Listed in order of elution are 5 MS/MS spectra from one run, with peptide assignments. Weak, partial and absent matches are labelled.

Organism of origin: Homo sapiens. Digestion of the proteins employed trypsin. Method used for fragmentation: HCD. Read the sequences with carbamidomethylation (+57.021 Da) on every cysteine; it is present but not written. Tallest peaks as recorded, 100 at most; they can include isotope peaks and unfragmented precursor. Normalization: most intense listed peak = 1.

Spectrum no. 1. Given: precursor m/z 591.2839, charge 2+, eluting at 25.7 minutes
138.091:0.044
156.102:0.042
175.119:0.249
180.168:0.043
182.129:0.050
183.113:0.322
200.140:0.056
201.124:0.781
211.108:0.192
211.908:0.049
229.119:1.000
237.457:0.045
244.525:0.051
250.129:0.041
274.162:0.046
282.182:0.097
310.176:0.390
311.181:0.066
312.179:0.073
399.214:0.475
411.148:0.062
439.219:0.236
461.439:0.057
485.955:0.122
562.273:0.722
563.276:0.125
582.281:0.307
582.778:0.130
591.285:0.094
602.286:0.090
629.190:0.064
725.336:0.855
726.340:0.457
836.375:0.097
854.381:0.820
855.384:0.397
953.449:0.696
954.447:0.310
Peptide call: Q(+0.98)VVEYYSHR (0.99)
Bonds covered: 7 of 8; From protein: Copine-7 (CPNE7, Q9UBL6); Order taken from the database: Q1-V2
Interpreted peaks:
m/z 175.12: y1
m/z 201.12: a2
m/z 211.11: b2-H2O
m/z 229.12: b2
m/z 310.18: b3-H2O
m/z 311.18: b3-H2O 13C
m/z 312.18: y2
m/z 399.21: y3
m/z 439.22: b4-H2O
m/z 562.27: y4
m/z 563.28: y4 13C
m/z 582.28: parent-H2O++
m/z 582.78: parent-H2O++ 13C
m/z 591.29: parent++
m/z 602.29: b5-H2O
m/z 725.34: y5
m/z 726.34: y5 13C
m/z 836.38: y6-H2O
m/z 854.38: y6
m/z 855.38: y6 13C
m/z 953.45: y7
m/z 954.45: y7 13C

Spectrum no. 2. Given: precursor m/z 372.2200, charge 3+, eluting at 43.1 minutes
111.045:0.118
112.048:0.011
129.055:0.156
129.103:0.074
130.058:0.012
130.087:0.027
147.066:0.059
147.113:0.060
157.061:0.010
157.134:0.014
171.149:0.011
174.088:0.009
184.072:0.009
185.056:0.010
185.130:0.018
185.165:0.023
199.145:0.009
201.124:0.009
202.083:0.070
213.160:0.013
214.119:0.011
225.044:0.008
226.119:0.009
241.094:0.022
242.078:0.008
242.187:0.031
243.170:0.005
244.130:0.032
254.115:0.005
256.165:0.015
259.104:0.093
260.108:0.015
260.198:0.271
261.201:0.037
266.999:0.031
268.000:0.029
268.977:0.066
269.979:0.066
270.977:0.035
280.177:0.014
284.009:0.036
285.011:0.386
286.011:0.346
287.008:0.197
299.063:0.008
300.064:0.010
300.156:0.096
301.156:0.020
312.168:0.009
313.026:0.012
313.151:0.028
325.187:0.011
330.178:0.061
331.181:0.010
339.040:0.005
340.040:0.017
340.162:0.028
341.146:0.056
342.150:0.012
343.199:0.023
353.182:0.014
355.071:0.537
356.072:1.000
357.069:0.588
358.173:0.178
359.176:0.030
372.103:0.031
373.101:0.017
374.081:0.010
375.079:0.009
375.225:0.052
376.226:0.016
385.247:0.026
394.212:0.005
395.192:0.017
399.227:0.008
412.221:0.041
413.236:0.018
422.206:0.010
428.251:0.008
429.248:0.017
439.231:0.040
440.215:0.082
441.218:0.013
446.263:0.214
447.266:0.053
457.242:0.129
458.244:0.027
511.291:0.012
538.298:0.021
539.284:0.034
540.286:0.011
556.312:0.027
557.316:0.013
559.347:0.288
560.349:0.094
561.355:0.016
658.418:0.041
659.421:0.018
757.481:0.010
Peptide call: NSGVVVLADLK (0.99)
Bonds covered: 9 of 10; From protein: Copine-7 (CPNE7, Q9UBL6); Order taken from the database: N1-S2
Interpreted peaks:
m/z 129.10: y1-H2O
m/z 130.09: y1-NH3
m/z 147.11: y1
m/z 174.09: a2
m/z 184.07: b2-H2O
m/z 185.06: b2-NH3
m/z 202.08: b2
m/z 226.12: int SGV-H2O
m/z 241.09: b3-H2O
m/z 242.08: b3-NH3
m/z 242.19: y2-H2O
m/z 243.17: y2-NH3
m/z 244.13: int SGV
m/z 256.17: int GVV
m/z 259.10: b3
m/z 260.11: b3 13C
m/z 260.20: y2
m/z 261.20: y2 13C
m/z 280.18: y5++
m/z 300.16: int LAD
m/z 330.18: a4
m/z 331.18: a4 13C
m/z 340.16: b4-H2O
m/z 341.15: b4-NH3
m/z 342.15: b4-NH3 13C
m/z 343.20: int SGVV
m/z 358.17: b4
m/z 359.18: b4 13C
m/z 375.23: y3
m/z 376.23: y3 13C
m/z 399.23: int VLAD
m/z 428.25: y4-H2O
m/z 429.25: a5
m/z 439.23: b5-H2O
m/z 440.22: b5-NH3
m/z 441.22: b5-NH3 13C
m/z 446.26: y4
m/z 447.27: y4 13C
m/z 457.24: b5
m/z 458.24: b5 13C
m/z 538.30: b6-H2O
m/z 539.28: b6-NH3
m/z 540.29: b6-NH3 13C
m/z 556.31: b6
m/z 557.32: b6 13C
m/z 559.35: y5
m/z 560.35: y5 13C
m/z 561.36: y5 13C2
m/z 658.42: y6
m/z 659.42: y6 13C
m/z 757.48: y7

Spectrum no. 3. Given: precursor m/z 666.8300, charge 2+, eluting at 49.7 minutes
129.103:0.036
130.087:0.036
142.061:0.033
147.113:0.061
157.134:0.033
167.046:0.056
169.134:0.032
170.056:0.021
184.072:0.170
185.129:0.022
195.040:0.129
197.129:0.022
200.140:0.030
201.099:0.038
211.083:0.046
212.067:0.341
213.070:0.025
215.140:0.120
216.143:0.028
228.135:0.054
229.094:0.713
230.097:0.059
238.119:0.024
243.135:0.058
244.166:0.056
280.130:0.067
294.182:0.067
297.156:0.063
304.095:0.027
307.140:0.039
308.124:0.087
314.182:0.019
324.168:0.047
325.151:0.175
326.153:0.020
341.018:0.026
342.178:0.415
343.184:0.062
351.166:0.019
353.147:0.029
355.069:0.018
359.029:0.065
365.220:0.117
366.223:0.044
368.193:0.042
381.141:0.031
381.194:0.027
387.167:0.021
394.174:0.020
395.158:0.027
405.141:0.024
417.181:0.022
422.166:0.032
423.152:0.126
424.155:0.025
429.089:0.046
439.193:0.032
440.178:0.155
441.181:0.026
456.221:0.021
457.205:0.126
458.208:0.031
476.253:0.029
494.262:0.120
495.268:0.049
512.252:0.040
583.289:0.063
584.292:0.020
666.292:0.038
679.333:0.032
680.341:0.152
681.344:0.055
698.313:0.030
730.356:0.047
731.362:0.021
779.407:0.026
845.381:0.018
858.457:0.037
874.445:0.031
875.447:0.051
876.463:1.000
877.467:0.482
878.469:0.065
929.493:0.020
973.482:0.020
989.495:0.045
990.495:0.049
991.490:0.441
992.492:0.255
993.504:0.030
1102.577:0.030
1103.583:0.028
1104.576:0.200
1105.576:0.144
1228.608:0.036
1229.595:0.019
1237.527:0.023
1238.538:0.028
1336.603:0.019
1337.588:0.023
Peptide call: NNLN(+0.98)PVWEAFK (0.90)
Bonds covered: 9 of 10; From protein: Copine-7 (CPNE7, Q9UBL6); Order taken from the database: none
Interpreted peaks:
m/z 129.10: y1-H2O
m/z 130.09: y1-NH3
m/z 147.11: y1
m/z 169.13: int PV-CO
m/z 197.13: int PV
m/z 200.14: int NL-CO
m/z 201.10: a2
m/z 211.08: b2-H2O
m/z 212.07: b2-NH3
m/z 213.07: b2-NH3 13C
m/z 228.14: int NL
m/z 229.09: b2
m/z 230.10: b2 13C
m/z 294.18: y2
m/z 314.18: a3
m/z 324.17: b3-H2O
m/z 325.15: b3-NH3
m/z 326.15: b3-NH3 13C
m/z 342.18: b3
m/z 343.18: b3 13C
m/z 365.22: y3
m/z 366.22: y3 13C
m/z 387.17: int WEA
m/z 439.19: b4-H2O
m/z 440.18: b4-NH3
m/z 441.18: b4-NH3 13C
m/z 457.21: b4
m/z 458.21: b4 13C
m/z 476.25: y4-H2O
m/z 494.26: y4
m/z 495.27: y4 13C
m/z 512.25: int PVWE
m/z 583.29: int PVWEA
m/z 584.29: int PVWEA 13C
m/z 680.34: y5
m/z 681.34: y5 13C
m/z 730.36: int PVWEAF
m/z 731.36: int PVWEAF 13C
m/z 779.41: y6
m/z 858.46: y7-H2O
m/z 876.46: y7
m/z 877.47: y7 13C
m/z 878.47: y7 13C2
m/z 973.48: y8-H2O
m/z 991.49: y8
m/z 992.49: y8 13C
m/z 993.50: y8 13C2
m/z 1104.58: y9
m/z 1105.58: y9 13C

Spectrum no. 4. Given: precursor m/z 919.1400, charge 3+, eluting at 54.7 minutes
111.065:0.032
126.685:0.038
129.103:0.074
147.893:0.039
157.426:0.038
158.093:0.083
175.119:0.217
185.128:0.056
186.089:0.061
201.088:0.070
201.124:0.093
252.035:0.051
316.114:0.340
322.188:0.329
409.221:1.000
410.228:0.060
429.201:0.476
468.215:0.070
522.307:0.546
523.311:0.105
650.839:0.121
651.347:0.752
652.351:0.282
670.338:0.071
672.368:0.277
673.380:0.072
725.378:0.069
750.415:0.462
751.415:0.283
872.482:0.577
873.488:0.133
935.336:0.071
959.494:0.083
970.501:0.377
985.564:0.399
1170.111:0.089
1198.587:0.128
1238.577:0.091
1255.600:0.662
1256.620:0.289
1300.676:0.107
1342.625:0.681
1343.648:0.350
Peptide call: NAGKSTITVIAEDISGNNGYVELSFR (0.99)
Bonds covered: 15 of 25; From protein: Copine-7 (CPNE7, Q9UBL6); Order taken from the database: N1-A2, G3-I7, T8-V9, A11-D13, G19-Y20
Interpreted peaks:
m/z 158.09: a2
m/z 175.12: y1
m/z 185.13: int IA
m/z 186.09: b2
m/z 201.09: int AE
m/z 201.12: int TV
m/z 316.11: int AED
m/z 322.19: y2
m/z 409.22: y3
m/z 410.23: y3 13C
m/z 429.20: int IAED
m/z 522.31: y4
m/z 523.31: y4 13C
m/z 650.84: b13++
m/z 651.35: y5
m/z 652.35: y5 13C
m/z 672.37: b7
m/z 750.42: y6
m/z 751.42: y6 13C
m/z 872.48: b9
m/z 873.49: b9 13C
m/z 970.50: y8
m/z 985.56: b10
m/z 1198.59: y10
m/z 1238.58: y11-NH3
m/z 1255.60: y11
m/z 1300.68: b13
m/z 1342.63: y12

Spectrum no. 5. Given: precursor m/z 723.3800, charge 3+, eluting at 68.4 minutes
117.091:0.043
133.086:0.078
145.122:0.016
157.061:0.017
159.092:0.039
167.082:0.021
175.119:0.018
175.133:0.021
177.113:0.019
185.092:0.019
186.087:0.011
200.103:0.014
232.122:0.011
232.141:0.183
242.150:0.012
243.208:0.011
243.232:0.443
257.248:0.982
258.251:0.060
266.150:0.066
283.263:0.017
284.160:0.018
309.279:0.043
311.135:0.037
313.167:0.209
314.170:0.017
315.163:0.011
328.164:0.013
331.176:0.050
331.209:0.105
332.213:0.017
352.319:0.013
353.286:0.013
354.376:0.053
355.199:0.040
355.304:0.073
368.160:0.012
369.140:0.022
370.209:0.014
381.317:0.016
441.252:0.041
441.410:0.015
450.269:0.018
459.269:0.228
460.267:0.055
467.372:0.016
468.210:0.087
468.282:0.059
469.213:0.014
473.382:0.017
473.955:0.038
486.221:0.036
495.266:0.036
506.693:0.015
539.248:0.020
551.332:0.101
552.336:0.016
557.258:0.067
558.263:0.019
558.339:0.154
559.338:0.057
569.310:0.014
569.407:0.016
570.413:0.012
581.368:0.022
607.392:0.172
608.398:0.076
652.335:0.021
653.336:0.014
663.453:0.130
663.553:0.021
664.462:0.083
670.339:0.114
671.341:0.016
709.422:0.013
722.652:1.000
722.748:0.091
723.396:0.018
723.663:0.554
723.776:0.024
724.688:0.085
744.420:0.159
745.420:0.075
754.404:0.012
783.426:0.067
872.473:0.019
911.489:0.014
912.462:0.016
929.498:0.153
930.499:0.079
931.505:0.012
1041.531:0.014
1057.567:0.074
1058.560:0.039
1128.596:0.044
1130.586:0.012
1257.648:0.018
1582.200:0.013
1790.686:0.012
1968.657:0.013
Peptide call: SDPSVALLQQAQGQWVQVGR picked at isotope +1 (0.65); alternatively SDPSVALLQQ(+0.98)AQGQWVQVGR (0.20)
Either deamidation, or the instrument picked a heavier isotope.
From protein: Copine-7 (CPNE7, Q9UBL6)
Interpreted peaks, taking the likeliest candidate:
m/z 159.09: Imm-W
m/z 175.12: y1
m/z 232.14: y2
m/z 266.15: int PSV-H2O
m/z 284.16: int PSV
m/z 328.16: int QQA
m/z 331.21: y3
m/z 332.21: y3 13C
m/z 355.20: int PSVA
m/z 369.14: b4-H2O
m/z 370.21: int LQQ
m/z 459.27: y4
m/z 468.21: b5-H2O
m/z 468.28: int PSVAL
m/z 469.21: b5-H2O 13C
m/z 486.22: b5
m/z 539.25: b6-H2O
m/z 557.26: b6
m/z 558.26: b6 13C
m/z 558.34: y5
m/z 559.34: y5 13C
m/z 581.37: int PSVALL
m/z 652.34: b7-H2O
m/z 653.34: b7-H2O 13C
m/z 670.34: b7
m/z 671.34: b7 13C
m/z 744.42: y6
m/z 745.42: y6 13C
m/z 783.43: b8
m/z 872.47: y7
m/z 911.49: b9
m/z 912.46: y8-NH3
m/z 929.50: y8
m/z 930.50: y8 13C
m/z 931.51: y8 13C2
m/z 1057.57: y9
m/z 1128.60: y10